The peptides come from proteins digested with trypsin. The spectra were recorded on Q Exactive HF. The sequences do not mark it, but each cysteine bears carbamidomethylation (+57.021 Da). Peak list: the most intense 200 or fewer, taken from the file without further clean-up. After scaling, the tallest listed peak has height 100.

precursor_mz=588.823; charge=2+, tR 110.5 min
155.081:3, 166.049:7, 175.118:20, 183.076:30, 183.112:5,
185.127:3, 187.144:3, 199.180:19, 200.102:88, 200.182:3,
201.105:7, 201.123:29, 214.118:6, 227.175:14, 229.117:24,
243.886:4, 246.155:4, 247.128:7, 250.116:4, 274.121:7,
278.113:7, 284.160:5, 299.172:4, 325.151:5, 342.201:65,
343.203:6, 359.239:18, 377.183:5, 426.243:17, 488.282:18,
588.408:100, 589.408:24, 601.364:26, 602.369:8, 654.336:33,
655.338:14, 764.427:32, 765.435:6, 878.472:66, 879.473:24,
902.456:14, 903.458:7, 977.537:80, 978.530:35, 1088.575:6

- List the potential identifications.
  AQVNYIELAR 0.99

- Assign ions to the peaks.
  175.12 -> y(1); 183.08 -> b(2)-NH3; 185.13 -> LA internal; 200.10 -> b(2); 201.11 -> b(2)+i; 214.12 -> VN internal; 246.16 -> y(2); 250.12 -> NY-CO internal; 278.11 -> NY internal; 299.17 -> b(3); 359.24 -> y(3); 377.18 -> VNY internal; 488.28 -> y(4); 601.36 -> y(5); 602.37 -> y(5)+i; 764.43 -> y(6); 765.44 -> y(6)+i; 878.47 -> y(7); 879.47 -> y(7)+i; 977.54 -> y(8); 1088.58 -> y(9)-NH3